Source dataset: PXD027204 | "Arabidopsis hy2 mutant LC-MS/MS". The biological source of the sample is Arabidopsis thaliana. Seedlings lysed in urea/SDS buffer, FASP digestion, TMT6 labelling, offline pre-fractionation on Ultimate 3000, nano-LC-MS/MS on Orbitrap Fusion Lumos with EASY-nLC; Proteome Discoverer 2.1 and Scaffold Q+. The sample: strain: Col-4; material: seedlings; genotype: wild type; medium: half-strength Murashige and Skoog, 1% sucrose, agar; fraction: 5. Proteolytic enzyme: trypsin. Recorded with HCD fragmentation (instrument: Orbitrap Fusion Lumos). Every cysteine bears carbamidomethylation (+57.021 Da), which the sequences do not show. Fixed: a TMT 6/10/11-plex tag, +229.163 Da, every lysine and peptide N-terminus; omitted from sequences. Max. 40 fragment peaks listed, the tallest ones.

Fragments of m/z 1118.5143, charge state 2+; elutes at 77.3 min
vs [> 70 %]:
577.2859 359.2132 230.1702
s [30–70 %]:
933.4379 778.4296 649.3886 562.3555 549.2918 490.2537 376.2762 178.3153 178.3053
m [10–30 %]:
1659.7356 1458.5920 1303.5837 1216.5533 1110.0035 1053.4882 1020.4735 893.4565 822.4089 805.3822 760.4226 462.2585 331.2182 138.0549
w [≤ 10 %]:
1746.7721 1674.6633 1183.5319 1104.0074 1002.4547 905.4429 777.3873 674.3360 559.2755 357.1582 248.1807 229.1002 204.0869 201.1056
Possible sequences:
- EMSPMQSYCDESWK (firm, 99%)
Modified residues: only the fixed ones; Calculated monoisotopic mass: 2235.0052 Da; Precursor mass error: +4.0 ppm; Bond coverage: 13 of 13; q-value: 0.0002; Observed mass: 2235.014 Da
Fragment annotation: {"y1": 376.2762, "y2": 562.3555, "y3": 649.3886, "y4": 778.4296, "y5": 893.4565, "y6": 1053.4882, "y7": 1216.5533, "y8": 1303.5837, "y11": 1659.7356, "y12": 1746.7721, "b1": 359.2132, "b2": 490.2537, "b3": 577.2859, "b4": 674.3360, "b5": 805.3822, "b6": 933.4379, "b7": 1020.4735, "b8": 1183.5319, "b10": 1458.5920, "b12": 1674.6633, "y4-H2O": 760.4226, "b3-H2O": 559.2755, "b7-H2O": 1002.4547, "a1": 331.2182, "a2": 462.2585, "a3": 549.2918, "a5": 777.3873, "a6": 905.4429, "precursor-NH3++": 1110.0035, "int. PM-CO": 201.1056, "int. PM": 229.1002, "int. PMQ": 357.1582, "tag ion": 230.1702}